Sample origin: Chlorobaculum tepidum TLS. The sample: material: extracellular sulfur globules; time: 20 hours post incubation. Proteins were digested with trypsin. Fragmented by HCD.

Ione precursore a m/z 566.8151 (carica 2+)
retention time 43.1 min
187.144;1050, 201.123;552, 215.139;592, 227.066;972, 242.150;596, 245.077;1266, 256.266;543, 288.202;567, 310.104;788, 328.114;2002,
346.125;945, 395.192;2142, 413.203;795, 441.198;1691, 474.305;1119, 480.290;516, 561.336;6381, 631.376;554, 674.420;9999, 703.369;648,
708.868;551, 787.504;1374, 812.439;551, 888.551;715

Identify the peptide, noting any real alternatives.
EDTIISSVLR (confident)

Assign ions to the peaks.
ion	m/z
int(TI-CO)	187.144
int(IS)	201.123
int(TI)	215.139
b_2-H2O	227.066
b_2	245.077
y_2	288.202
b_3-H2O	328.114
b_3	346.125
b_4-H2O	441.198
y_4	474.305
y_5	561.336
y_6	674.420
y_7	787.504
y_8	888.551